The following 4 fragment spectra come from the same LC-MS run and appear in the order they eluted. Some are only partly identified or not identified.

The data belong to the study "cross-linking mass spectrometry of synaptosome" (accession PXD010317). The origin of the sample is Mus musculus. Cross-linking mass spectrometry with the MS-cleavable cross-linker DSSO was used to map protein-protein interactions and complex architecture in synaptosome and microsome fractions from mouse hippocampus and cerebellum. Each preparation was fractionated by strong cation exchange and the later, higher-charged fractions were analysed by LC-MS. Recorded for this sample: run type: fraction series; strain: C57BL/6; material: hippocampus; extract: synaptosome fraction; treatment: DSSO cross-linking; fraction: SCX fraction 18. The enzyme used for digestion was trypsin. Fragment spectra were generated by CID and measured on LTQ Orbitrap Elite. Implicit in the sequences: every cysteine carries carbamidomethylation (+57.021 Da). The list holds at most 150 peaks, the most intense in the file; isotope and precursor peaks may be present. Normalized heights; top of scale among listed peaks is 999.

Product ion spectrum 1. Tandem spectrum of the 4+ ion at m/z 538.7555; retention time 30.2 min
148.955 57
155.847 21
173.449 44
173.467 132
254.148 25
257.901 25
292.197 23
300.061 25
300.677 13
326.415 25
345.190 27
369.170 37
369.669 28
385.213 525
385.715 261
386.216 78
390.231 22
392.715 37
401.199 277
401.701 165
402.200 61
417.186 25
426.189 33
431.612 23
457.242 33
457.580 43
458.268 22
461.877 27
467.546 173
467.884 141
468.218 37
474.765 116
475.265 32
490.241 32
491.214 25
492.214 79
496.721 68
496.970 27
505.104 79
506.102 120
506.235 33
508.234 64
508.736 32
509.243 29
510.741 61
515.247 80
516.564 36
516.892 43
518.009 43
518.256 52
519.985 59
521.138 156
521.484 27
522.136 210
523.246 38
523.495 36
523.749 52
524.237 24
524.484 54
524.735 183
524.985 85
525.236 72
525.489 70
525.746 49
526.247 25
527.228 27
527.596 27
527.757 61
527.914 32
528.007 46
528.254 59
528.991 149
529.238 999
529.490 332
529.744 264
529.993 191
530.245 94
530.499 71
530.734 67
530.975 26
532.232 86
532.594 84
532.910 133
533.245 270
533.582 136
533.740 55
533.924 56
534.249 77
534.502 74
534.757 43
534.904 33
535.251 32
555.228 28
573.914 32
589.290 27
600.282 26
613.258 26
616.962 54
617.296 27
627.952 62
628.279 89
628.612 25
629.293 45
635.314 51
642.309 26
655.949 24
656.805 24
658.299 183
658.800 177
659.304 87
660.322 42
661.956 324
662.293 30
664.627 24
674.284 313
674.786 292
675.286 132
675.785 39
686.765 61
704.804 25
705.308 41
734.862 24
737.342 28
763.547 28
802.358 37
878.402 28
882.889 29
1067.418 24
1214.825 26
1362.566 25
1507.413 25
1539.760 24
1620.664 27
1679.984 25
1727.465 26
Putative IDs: unassigned

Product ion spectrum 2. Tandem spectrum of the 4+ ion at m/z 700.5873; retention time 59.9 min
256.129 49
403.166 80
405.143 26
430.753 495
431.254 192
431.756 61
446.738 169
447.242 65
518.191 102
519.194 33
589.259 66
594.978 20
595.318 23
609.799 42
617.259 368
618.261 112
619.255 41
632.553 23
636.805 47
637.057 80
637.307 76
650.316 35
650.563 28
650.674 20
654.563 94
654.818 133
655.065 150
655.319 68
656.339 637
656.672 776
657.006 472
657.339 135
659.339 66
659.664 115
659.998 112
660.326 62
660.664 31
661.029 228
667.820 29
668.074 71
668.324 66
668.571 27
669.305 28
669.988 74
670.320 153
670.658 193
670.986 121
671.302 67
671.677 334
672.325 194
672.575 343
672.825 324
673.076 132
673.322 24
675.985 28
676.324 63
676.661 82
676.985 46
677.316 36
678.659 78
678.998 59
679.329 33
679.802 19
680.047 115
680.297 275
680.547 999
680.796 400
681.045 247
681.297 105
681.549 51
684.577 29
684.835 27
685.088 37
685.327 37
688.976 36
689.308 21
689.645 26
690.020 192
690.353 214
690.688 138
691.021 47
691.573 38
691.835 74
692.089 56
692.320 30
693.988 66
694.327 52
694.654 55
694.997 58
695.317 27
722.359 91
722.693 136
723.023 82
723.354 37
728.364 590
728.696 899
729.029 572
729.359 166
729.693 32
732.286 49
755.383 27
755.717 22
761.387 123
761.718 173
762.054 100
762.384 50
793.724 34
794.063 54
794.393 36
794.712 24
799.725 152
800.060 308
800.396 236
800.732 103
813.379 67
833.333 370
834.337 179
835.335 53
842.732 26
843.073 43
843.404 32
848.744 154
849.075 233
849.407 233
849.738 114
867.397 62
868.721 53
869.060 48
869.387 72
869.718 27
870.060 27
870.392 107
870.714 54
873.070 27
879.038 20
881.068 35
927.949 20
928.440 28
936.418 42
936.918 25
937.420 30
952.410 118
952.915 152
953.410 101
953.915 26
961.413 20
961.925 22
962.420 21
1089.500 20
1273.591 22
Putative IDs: no reliable match

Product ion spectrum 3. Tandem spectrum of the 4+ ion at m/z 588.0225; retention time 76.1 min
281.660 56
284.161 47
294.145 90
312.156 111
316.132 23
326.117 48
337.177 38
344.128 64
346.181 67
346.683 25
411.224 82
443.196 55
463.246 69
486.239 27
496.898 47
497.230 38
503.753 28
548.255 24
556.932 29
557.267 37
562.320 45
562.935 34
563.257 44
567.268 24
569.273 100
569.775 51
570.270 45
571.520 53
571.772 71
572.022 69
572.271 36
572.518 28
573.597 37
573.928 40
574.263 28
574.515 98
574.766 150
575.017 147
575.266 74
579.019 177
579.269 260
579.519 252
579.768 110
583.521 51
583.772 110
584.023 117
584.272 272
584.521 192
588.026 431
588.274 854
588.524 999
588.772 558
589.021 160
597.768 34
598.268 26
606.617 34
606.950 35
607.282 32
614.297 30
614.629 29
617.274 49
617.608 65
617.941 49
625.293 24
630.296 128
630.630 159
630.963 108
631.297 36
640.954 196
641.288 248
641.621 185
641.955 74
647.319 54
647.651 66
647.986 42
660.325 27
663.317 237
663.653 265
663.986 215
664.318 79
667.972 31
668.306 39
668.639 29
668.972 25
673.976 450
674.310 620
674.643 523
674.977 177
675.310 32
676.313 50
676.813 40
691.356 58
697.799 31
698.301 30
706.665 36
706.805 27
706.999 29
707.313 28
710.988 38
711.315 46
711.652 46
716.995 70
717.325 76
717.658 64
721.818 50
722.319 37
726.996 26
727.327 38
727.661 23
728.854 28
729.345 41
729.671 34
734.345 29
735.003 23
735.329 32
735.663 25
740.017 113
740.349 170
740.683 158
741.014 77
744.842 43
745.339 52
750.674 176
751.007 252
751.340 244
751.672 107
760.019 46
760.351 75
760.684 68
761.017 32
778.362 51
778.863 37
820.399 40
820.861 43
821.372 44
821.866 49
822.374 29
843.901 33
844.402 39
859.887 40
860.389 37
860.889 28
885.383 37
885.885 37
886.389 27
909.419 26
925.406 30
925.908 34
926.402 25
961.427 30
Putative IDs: unassigned

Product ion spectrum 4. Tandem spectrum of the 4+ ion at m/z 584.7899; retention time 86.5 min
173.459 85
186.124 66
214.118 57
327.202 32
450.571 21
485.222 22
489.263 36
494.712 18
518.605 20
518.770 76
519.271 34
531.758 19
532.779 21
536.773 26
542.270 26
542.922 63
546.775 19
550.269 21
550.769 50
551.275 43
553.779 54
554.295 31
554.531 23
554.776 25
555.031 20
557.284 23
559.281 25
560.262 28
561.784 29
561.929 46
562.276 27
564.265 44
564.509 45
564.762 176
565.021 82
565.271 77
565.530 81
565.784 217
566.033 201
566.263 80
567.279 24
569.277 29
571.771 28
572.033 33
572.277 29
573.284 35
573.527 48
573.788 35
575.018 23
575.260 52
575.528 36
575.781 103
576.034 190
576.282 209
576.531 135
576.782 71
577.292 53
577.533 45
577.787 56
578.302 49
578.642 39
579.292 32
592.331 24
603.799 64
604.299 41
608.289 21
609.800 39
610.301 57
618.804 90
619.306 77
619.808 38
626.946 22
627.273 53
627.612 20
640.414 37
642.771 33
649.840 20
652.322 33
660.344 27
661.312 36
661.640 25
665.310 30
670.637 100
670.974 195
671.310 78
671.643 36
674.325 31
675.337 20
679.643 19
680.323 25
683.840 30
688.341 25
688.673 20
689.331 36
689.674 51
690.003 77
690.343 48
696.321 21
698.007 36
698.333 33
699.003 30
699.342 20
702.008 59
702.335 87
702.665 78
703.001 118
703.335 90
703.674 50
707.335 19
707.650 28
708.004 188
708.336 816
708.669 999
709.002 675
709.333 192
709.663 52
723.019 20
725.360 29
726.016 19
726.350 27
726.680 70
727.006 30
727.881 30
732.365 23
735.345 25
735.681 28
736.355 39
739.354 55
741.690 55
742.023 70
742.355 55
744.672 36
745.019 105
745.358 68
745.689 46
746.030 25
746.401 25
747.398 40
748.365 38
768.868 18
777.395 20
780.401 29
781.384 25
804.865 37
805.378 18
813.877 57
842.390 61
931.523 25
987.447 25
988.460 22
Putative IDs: unassigned